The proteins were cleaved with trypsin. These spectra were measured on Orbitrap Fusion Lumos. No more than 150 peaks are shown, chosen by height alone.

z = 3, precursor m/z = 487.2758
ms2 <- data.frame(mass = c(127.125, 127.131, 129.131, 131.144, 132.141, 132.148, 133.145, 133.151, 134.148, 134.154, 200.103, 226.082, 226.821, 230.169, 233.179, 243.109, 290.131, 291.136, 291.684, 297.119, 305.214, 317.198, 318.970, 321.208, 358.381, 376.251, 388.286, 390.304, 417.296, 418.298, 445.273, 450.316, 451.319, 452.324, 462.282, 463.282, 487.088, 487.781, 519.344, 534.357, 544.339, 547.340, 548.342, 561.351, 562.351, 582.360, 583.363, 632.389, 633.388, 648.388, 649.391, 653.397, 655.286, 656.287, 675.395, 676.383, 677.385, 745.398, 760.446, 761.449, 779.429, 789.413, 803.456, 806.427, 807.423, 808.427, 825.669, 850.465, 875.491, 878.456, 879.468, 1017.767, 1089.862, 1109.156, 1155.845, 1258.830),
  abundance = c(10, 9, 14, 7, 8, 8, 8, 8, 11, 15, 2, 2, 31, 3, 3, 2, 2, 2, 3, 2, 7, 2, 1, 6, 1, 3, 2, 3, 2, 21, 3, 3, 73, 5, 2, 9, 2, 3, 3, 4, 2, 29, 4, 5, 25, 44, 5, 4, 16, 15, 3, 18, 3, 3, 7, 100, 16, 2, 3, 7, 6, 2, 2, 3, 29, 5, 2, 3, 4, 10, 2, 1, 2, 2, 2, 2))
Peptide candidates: {"(+304.21)-LQ(+0.98)EMAMK(+304.21)": "99%"}
Chemical formula: C51[13C]14H112N10[15N]4O18S2 | Error: -1.1 ppm | Explained intensity: 73% | Bond coverage: 6 of 6 | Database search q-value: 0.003 | Source protein: Peptidyl-prolyl cis-trans isomerase (fkpA, Q6MK44) | Protein positions: 83-89 | Species: Bdellovibrio bacteriovorus | Neutral mass: 1458.806 Da | Order taken from the database: none
Ions assigned:
451.319 → y1 +K(+304.21)
582.360 → y2 +M
291.684 → y2^2+
653.397 → y3 +A
418.298 → b1 +(+304.21)-L
547.340 → b2 +Q(+0.98)
676.383 → b3 +E
807.423 → b4 +M
878.456 → b5 +A
789.413 → b4-H2O
390.304 → a1
519.344 → a2
648.388 → a3
779.429 → a4
850.465 → a5
305.214 → whole tag
127.125 → reporter ion
127.131 → reporter ion
129.131 → reporter ion
131.144 → reporter ion
132.141 → reporter ion
132.148 → reporter ion
133.145 → reporter ion
133.151 → reporter ion
134.148 → reporter ion
134.154 → reporter ion
452.324 → y1 iso1
548.342 → b2 iso1
583.363 → y2 iso1
649.391 → a3 iso1
677.385 → b3 iso1
808.427 → b4 iso1
879.468 → b5 iso1